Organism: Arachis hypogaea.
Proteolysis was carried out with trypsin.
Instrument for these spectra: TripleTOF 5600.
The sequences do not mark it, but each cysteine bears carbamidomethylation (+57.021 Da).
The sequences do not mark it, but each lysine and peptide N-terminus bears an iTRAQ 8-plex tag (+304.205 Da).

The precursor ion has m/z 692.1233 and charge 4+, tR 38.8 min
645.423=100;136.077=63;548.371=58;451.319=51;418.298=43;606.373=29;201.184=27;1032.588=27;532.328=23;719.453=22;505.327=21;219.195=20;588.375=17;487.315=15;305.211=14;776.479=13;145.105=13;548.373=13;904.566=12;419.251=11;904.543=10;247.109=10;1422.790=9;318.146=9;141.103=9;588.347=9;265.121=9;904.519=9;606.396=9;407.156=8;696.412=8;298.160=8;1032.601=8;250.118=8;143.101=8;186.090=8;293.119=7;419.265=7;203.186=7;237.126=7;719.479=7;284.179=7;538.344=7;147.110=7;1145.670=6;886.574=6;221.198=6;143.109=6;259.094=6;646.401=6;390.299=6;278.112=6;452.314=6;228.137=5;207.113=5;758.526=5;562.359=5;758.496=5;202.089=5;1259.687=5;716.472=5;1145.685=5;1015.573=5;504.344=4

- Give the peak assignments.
  645.42 y3, 136.08 imm(Y), 548.37 y2, 451.32 y1, 418.30 b1, 606.37 b3, 719.45 b4, 505.33 b2, 487.32 b2-H2O, 305.21 intact tag, 776.48 b5, 904.54 b6, 1422.79 b10, 407.16 internal NYE, 1032.60 b7, 250.12 internal NY-CO, 390.30 a1, 278.11 internal NY, 1145.69 b8, 1015.57 b7-NH3

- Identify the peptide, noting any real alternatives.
  LSTLGQQINYEAYTYAPPK - 0.99